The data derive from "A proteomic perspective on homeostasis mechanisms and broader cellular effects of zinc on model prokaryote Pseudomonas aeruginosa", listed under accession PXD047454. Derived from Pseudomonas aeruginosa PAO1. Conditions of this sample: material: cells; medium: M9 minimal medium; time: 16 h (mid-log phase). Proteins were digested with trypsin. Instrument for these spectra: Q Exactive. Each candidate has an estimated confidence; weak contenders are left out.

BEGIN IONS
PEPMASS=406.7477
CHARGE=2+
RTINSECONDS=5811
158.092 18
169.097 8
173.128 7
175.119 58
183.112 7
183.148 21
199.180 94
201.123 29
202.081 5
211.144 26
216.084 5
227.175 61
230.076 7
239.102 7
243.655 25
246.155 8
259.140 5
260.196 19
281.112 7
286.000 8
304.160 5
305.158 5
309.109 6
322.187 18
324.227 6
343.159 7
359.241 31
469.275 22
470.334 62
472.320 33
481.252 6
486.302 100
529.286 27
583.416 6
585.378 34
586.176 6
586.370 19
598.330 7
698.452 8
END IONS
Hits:
* NDLPLLK, 0.90
Chemical formula: C37H65N9O11 | Calculated mass: 811.4804 Da | Precursor mass error: +0.6 ppm | Explained intensity: 14% | Bonds covered: 4 of 6 | Protein match: Phosphoserine phosphatase (PA3255, Q9HYY5) | Protein positions: 157-163 | Protein's organism: Pseudomonas aeruginosa | Residues the ladder does not order: P4-L5, L6-K7
Explained peaks: 202.081 (a2); 230.076 (b2); 260.196 (y2); 343.159 (b3); 470.334 (y4); 583.416 (y5); 698.452 (y6)